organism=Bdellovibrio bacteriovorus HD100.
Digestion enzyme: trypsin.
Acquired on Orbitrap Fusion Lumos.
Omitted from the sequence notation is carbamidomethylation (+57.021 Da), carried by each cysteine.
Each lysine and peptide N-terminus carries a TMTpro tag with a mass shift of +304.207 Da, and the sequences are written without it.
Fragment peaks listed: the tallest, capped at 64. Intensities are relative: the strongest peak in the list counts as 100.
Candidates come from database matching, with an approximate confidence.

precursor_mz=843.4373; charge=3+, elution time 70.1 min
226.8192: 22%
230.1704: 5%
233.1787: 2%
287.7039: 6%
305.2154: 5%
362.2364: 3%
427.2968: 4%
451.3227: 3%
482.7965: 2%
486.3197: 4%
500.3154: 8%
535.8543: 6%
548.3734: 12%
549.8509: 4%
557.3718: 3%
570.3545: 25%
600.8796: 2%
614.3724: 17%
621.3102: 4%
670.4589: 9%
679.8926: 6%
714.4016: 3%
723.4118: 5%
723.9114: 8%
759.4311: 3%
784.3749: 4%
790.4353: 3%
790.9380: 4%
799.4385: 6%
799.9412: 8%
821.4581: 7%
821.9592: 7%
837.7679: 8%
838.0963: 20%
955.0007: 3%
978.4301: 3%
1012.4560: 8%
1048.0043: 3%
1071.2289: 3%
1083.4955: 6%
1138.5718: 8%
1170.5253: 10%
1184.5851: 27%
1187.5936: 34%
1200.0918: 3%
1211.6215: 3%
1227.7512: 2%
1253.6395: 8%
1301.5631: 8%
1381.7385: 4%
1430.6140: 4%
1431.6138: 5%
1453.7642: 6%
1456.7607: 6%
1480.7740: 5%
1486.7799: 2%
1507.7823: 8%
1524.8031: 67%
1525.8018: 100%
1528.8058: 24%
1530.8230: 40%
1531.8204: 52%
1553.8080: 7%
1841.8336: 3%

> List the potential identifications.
{"LRLPSQVEMSANNYNNFAR": "confident, 99%"}

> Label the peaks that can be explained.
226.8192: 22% ?
230.1704: 5% ?
233.1787: 2% ?
287.7039: 6% b2 2+
305.2154: 5% whole tag
362.2364: 3% ?
427.2968: 4% ?
451.3227: 3% ?
482.7965: 2% ?
486.3197: 4% ?
500.3154: 8% b6 2+
535.8543: 6% ?
548.3734: 12% ?
549.8509: 4% b7 2+
557.3718: 3% b2-NH3
570.3545: 25% ?
600.8796: 2% ?
614.3724: 17% b8 2+
621.3102: 4% y5
670.4589: 9% b3-NH3
679.8926: 6% b9 2+
714.4016: 3% b10-H2O 2+
723.4118: 5% b10 2+
723.9114: 8% b10 2+ 13C
759.4311: 3% ?
784.3749: 4% y6
790.4353: 3% ?
790.9380: 4% ?
799.4385: 6% ?
799.9412: 8% ?
821.4581: 7% ?
821.9592: 7% ?
837.7679: 8% precursor-NH3 3+
838.0963: 20% precursor-NH3 3+ 13C
955.0007: 3% ?
978.4301: 3% ?
1012.4560: 8% y8
1048.0043: 3% ?
1071.2289: 3% ?
1083.4955: 6% y9
1138.5718: 8% ?
1170.5253: 10% y10
1184.5851: 27% ?
1187.5936: 34% ?
1200.0918: 3% ?
1211.6215: 3% ?
1227.7512: 2% b8
1253.6395: 8% ?
1301.5631: 8% y11
1381.7385: 4% ?
1430.6140: 4% y12
1431.6138: 5% y12 13C
1453.7642: 6% ?
1456.7607: 6% ?
1480.7740: 5% ?
1486.7799: 2% ?
1507.7823: 8% ?
1524.8031: 67% ?
1525.8018: 100% ?
1528.8058: 24% ?
1530.8230: 40% ?
1531.8204: 52% ?
1553.8080: 7% ?
1841.8336: 3% y16

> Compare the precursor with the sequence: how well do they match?
We calculate m/z 843.4382, so the error is -1.0 ppm.

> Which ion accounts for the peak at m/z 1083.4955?
The peak at m/z 1083.4955 is assigned to y9, which represents the last 9 residues (ANNYNNFAR), charge 1+.

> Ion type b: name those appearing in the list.
b2, b6, b7, b8, b9 and b10.